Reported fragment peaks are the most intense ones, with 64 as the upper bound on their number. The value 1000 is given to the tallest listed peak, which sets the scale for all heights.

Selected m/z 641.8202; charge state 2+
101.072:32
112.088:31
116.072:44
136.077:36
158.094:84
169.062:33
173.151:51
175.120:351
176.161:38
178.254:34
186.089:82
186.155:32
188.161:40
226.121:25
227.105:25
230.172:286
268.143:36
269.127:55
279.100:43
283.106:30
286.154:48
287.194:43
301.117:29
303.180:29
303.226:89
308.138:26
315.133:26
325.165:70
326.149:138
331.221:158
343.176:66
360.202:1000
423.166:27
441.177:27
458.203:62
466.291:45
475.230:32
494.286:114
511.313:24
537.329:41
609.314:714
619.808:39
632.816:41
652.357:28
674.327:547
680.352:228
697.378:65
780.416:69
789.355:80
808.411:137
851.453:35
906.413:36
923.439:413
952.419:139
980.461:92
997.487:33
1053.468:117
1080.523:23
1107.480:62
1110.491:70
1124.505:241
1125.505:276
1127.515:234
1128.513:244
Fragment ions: 360.202 y3 | 609.314 b3 | 674.327 y6 | 923.439 b6 | 175.120 y1 | 230.172 cleaved tag | 680.352 b4 | 331.221 b1 | 952.419 y8 | 808.411 b5 | 494.286 b2 | 980.461 b7 | 303.226 a1 | 158.094 y1-NH3 | 186.089 GQ internal | 789.355 y7 | 780.416 a5 | 343.176 y3-NH3 | 458.203 y4-NH3 | 286.154 y2-NH3 | 466.291 a2 | 279.100 YD internal | 632.816 precursor-H2O²⁺ | 136.077 imm. Y | 906.413 b6-NH3 | 475.230 y4 | 101.072 imm. Q | 112.088 imm. R-NH3 | 301.117 QDG internal | 303.180 y2 | 652.357 a4 | 315.133 DAQ internal
ID: [TMT6plex]-TYDAQDGQR 99%
Elemental formula: C50[13C]4H84N15[15N]O20; Calculated monoisotopic mass: 1281.6152 Da; Backbone bonds with an ion: 8 of 8; Organism: Desulfitobacterium hafniense; Observed mass: 1281.626 Da

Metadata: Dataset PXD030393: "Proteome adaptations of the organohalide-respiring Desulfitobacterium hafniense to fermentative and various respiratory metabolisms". Species sampled: Desulfitobacterium hafniense DCB-2. Sample conditions: strain: DCB-2; material: cells; extract: OFF-Gel peptide fraction; fraction: 01. The enzyme used for digestion was trypsin. Fragmentation: HCD; instrument: Orbitrap Fusion Lumos.